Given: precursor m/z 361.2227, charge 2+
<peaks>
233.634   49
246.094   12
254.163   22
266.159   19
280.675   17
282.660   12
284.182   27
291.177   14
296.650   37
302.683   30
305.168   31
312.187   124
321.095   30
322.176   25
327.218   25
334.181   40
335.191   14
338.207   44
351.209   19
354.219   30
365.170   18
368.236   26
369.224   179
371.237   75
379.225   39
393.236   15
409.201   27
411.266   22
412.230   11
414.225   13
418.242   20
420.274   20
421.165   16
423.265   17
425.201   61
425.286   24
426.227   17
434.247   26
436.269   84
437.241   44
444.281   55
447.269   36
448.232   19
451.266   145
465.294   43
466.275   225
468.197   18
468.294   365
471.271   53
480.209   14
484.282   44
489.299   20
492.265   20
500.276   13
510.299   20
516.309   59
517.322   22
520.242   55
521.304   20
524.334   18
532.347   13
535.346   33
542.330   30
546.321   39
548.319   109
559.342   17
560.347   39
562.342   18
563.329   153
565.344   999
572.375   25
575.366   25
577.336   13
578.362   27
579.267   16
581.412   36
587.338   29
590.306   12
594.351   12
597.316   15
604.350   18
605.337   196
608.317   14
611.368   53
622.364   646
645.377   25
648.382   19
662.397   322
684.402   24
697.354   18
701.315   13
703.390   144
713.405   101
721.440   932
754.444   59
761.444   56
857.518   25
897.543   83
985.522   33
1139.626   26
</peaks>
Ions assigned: 371.237 (y3); 468.294 (y4); 565.344 (y5); 622.364 (y6); 351.209 (b4); 354.219 (y3-NH3); 451.266 (y4-NH3); 548.319 (y5-NH3); 605.337 (y6-NH3)
Candidate: VGPPPVR 95%
Elemental formula: C33H56N10O8
Monoisotopic mass: 720.4283 Da
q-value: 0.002
Neutral mass: 720.431 Da
Residues whose order the peaks leave open: P5-R7

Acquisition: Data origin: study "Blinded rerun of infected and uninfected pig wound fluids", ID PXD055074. The material is from Sus scrofa domesticus. Experimental condition: material: wound fluid from dressing; time: 24 hours post infection (day 1); extract: endogenous peptides (30 kDa filtrate). The enzyme used for digestion was trypsin. The data come from timsTOF HT.